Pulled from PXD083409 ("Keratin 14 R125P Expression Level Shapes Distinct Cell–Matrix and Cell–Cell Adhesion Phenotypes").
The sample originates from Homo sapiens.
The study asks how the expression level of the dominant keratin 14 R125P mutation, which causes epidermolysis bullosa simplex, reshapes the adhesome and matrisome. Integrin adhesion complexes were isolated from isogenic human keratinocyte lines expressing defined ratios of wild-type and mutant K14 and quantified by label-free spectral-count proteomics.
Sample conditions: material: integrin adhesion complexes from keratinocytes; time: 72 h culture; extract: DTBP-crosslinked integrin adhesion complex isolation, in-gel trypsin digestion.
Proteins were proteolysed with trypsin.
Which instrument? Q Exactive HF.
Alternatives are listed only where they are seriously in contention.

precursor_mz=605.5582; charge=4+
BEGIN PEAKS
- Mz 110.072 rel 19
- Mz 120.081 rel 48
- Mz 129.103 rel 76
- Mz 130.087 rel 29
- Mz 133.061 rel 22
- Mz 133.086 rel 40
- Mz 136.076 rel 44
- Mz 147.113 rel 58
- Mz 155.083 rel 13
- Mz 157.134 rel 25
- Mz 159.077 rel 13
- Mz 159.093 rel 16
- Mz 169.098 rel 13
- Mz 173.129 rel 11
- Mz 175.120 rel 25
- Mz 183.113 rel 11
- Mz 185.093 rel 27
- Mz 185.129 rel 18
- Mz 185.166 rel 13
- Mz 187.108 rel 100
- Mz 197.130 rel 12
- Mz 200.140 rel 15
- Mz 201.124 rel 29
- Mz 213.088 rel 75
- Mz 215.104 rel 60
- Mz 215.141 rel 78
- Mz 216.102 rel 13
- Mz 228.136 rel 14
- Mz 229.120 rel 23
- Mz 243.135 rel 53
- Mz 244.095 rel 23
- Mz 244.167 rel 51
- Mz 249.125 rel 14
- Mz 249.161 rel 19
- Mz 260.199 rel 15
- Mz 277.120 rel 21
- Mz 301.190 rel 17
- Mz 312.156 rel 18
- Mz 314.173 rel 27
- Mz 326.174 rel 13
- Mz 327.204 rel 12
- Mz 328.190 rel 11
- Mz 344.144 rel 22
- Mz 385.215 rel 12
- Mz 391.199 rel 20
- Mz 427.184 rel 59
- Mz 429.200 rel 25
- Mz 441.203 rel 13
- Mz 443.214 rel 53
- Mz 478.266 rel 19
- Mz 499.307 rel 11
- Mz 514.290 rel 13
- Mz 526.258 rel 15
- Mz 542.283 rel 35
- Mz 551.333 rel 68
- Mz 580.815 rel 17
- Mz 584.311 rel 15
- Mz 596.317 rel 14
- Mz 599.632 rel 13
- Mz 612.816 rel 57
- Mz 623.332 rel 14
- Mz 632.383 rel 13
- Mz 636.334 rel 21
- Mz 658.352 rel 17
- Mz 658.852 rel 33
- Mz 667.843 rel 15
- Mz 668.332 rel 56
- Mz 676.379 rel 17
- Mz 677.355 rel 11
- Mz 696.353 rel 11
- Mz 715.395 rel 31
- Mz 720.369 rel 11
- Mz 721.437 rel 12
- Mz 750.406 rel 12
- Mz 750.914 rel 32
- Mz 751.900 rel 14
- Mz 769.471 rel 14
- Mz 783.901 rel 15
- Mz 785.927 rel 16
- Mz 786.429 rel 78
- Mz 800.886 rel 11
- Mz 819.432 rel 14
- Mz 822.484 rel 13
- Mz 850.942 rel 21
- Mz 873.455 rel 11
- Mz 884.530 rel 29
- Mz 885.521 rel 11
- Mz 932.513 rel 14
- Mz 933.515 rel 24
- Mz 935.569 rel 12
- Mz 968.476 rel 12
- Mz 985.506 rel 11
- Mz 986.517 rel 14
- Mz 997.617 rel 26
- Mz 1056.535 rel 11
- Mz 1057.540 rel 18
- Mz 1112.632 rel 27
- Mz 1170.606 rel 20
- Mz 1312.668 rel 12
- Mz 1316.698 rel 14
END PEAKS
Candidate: VDIDVPDVDVQGPDWHLKM[Oxidation]PK
Certainty: high
Theoretical neutral mass: 2418.1889 Da; Error: +6.1 ppm; Bonds covered: 13 of 20; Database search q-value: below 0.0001; Residues whose order the peaks leave open: V1-D2, P6-V8, V10-Q11, P13-D14, W15-H16, L17-K18
What each peak is: y1 = 147.11 | y2 = 244.17 | y3 = 391.20 | y5 = 632.38 | y7^2 = 478.27 | y9^2 = 584.31 | y10^2 = 612.82 | y13^2 = 783.90 | b2 = 215.10 | b3 = 328.19 | b4 = 443.21 | b5 = 542.28 | b9 = 968.48 | y1-18 = 129.10 | y1-17 = 130.09 | y3-64 = 327.20 | y10-64^2 = 580.82 | y11-18^2 = 667.84 | y11-17^2 = 668.33 | y13-64^2 = 751.90 | a2 = 187.11 | a5 = 514.29 | internal DVP = 312.16 | internal VDV = 314.17 | internal DID = 344.14 | internal DVPD = 427.18 | internal DVDV = 429.20 | internal PDVDV = 526.26 | imm H = 110.07 | imm W = 159.09